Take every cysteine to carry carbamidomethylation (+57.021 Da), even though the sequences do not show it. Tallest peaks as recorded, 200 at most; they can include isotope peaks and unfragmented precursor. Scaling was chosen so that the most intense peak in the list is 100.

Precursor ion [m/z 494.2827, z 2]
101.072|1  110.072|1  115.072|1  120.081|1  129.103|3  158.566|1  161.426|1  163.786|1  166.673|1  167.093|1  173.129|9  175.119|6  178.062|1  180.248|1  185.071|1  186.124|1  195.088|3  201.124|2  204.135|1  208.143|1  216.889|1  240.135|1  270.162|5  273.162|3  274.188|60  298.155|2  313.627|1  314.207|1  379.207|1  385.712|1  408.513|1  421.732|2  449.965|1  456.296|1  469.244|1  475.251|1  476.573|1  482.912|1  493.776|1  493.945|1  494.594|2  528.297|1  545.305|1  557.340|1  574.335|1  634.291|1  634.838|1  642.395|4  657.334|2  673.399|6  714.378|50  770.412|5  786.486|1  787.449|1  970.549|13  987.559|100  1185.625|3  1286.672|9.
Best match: SILERDVR (secure)
Modifications: none
Elemental formula: C41H74N14O14
Calculated mass: 986.5509 Da
Bonds covered: 5 of 7
Protein: S-ribosylhomocysteine lyase (luxS, Q8X902)
Protein positions: 145-152
Organism: Escherichia coli
Peak labels:
- 175.119: y1 +R
- 274.188: y2 +V
- 273.162: y4^2 +RD
- 787.449: y6 +LE
- 201.124: b2 +SI
- 314.207: b3 +L
- 714.378: b6 +ERD
- 657.334: y5-17
- 770.412: y6-17
- 385.712: y6-17^2
- 173.129: a2
- 987.559: parent

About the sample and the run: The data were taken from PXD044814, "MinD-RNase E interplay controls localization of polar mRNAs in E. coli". The sample was sourced from Escherichia coli. Sample details: strain: chi1488 (minicell-producing); material: minicells (cell poles); extract: anti-GFP pull-down of MS2-GFP-bound RNA, on-bead tryptic digest. The peptides come from proteins digested with trypsin. The peptides were measured on Q Exactive Plus. Multiply charged fragments may be listed at their singly charged m/z, since the data were charge-deconvoluted.